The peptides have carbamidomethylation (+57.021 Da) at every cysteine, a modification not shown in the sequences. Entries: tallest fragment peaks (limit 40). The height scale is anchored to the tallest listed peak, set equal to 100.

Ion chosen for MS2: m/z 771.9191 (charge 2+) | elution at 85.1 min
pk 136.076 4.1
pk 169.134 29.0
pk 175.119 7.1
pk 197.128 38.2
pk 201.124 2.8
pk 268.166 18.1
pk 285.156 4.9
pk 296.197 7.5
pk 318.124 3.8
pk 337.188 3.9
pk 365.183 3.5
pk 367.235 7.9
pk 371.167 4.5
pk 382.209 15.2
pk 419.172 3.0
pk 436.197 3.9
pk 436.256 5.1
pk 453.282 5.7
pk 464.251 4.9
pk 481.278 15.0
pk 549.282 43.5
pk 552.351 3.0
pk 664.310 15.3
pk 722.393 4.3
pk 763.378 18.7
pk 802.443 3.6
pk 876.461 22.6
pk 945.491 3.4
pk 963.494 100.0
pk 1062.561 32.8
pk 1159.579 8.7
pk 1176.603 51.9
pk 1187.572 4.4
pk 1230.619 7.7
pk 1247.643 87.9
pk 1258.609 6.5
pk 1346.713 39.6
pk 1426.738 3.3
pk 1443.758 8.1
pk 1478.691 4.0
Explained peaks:
* 963.494 = y(8)+
* 1247.643 = y(11)+
* 1176.603 = y(10)+
* 549.282 = y(4)+
* 1346.713 = y(12)+
* 197.128 = b(2)+
* 1062.561 = y(9)+
* 169.134 = a(2)+
* 876.461 = y(7)+
* 763.378 = y(6)+
* 268.166 = int PVA
* 664.310 = y(5)+
* 382.209 = int PVAN
* 481.278 = b(5)+
* 1159.579 = y(10)-NH3+
* 1443.758 = y(13)+
* 367.235 = b(4)+
* 1230.619 = y(11)-NH3+
* 296.197 = b(3)+
* 175.119 = y(1)+
* 453.282 = a(5)+
* 464.251 = b(5)-NH3+
* 285.156 = int VAN
* 722.393 = y(13)++
* 436.197 = y(3)+
* 318.124 = y(2)-NH3+
* 945.491 = y(8)-H2O+
* 1426.738 = y(13)-NH3+
* 419.172 = y(3)-NH3+
* 201.124 = int SL
Rank 1: VPVANVSLVDLTCR
Confidence: 0.99
Modifications: only the fixed ones; Chemical formula: C66H115N19O21S; Theoretical neutral mass: 1541.8236 Da; Share of listed intensity explained: 94%; Cleavages seen: 12 of 13; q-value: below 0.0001; Residues the ladder does not order: T12-C13

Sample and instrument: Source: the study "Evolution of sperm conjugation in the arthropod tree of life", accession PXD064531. Sample details: organism: Cuerna striata; material: spermatostyles (pooled from several males); extract: SDS-PAGE gel slice, in-gel tryptic digest; fraction: gel slice 3. Enzymatic digestion was performed using trypsin. Source instrument: Orbitrap Fusion Lumos.